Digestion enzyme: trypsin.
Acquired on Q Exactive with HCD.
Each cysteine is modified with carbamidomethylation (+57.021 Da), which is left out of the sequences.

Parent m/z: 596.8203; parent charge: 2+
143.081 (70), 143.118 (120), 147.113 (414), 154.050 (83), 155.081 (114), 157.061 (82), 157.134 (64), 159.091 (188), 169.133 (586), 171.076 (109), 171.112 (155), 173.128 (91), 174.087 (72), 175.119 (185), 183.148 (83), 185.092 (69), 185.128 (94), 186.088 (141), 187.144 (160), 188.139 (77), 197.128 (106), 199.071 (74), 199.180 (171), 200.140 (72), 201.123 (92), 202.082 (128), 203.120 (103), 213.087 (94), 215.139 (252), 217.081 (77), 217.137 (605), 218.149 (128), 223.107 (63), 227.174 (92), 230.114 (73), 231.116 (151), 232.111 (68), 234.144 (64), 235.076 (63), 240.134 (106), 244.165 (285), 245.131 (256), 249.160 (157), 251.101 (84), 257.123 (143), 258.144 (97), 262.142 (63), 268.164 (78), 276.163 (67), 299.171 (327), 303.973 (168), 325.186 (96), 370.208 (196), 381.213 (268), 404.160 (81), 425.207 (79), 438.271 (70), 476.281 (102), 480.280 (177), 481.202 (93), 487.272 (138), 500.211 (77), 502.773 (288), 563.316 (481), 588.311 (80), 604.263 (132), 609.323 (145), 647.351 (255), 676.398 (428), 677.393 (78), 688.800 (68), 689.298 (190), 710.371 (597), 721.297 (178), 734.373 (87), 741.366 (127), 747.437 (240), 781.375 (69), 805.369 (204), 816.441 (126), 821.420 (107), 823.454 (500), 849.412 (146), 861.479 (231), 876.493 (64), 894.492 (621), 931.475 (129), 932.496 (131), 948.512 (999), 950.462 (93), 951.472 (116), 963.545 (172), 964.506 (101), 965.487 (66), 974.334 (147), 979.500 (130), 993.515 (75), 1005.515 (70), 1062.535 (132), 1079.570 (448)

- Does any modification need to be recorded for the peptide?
  Negative.

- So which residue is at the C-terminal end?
  Arginine, symbol R.

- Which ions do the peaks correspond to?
  948.512 is y9, 217.137 is a2, 563.316 is y5, 676.398 is y6, 245.131 is b2, 747.437 is y7, 861.479 is y8, 175.119 is y1, 1062.535 is y10-NH3, 931.475 is y9-NH3, 476.281 is y4, 404.160 is int MSNA, 588.311 is p-NH3++, 500.211 is b5-NH3, 276.163 is y2

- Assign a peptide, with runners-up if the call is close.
  1. LMSNALSTVTR | 0.99
Likely co-fragmented peptide: LGQALTEVYAK [z=2] - 147.113 is y1, 171.112 is b2, 218.149 is y2, 299.171 is b3, 370.208 is b4, 381.213 is y3, 480.280 is y4, 609.323 is y5, 710.371 is y6, 823.454 is y7, 894.492 is y8, 1079.570 is y10